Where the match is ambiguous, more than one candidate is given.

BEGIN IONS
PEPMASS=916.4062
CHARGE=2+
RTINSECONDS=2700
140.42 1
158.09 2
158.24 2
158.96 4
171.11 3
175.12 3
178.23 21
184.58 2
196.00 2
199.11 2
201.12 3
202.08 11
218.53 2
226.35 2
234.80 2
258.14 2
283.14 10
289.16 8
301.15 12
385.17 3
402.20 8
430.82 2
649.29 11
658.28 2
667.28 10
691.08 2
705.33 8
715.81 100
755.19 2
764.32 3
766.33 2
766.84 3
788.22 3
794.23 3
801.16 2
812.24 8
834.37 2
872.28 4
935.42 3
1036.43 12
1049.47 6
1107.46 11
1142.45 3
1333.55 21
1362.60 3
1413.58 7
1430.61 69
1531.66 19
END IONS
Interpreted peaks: 175.12: y1, 289.16: y2, 649.29: y6, 764.32: y7, 1036.43: y10, 1107.46: y11, 1333.55: y13, 667.28: y13^2, 1430.61: y14, 715.81: y14^2, 1531.66: y15, 766.33: y15^2, 202.08: b2, 301.15: b3, 402.20: b4, 158.09: y1-NH3, 658.28: y13-H2O^2, 1413.58: y14-NH3, 283.14: b3-H2O, 385.17: b4-NH3, 171.11: internal TP-CO, 199.11: internal TP, 201.12: internal VT, 766.84: y15^2 M+1
Peptide call: NSVTPPEAGNTDSSGENR
Posterior probability: 99%
Also possible: -
Modifications: none | Calculated mass: 1830.7980 Da | Bond coverage: 10 of 17 | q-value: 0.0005 | Organism: Mus musculus | Observed mass: 1830.798 Da

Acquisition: organism=Mus musculus. The sample: strain: TSGFP trophoblast stem cell line; material: trophoblast stem cells; genotype: Tbl1x-3xFlag overexpression; treatment: PD0325901; dose: 3 µM; extract: anti-FLAG co-immunoprecipitation of nuclear extract, on-bead digest; method: Orbitrap Fusion Lumos. The proteins had been digested by trypsin. Fragmentation technique: HCD.